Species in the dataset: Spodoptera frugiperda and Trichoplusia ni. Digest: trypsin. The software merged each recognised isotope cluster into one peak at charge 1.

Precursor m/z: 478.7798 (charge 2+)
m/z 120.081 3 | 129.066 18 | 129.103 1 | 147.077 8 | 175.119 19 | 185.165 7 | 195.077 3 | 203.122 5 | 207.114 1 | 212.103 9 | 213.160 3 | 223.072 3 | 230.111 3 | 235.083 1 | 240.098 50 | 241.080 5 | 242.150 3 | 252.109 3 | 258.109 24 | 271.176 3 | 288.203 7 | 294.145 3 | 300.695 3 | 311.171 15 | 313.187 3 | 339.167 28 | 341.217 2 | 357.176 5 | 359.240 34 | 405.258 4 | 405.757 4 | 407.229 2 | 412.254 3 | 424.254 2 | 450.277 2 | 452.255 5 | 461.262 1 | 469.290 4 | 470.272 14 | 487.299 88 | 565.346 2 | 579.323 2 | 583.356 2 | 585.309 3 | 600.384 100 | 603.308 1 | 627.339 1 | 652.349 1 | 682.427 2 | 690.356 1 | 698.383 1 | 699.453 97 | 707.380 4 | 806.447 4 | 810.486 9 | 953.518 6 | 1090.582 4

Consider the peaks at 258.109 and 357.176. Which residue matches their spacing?
Gap: 99.067 | Match: valine (V) | Residue mass: 99.068

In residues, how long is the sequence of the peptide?
The peptide has 8 residues.

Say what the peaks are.
y5 (600.384); y6 (699.453); y4 (487.299); b2-H2O (240.098); y3 (359.240); b3-H2O (339.167); b2 (258.109); y1 (175.119); precursor-NH3++ (470.272); y7-NH3 (810.486); y2 (288.203); internal VI-CO (185.165); b2-NH3 (241.080); b3 (357.176); b4-H2O (452.255); y4-H2O (469.290); y2-NH3 (271.176); y5++ (300.695); internal IQ (242.150); internal IQA (313.187); internal VI (213.160); a2 (230.111); internal VIQA (412.254); internal QVI (341.217); y5-NH3 (583.356); y6-NH3 (682.427)

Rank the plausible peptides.
EQVIQALR (secure, 99%)

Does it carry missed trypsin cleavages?
The peptide contains none.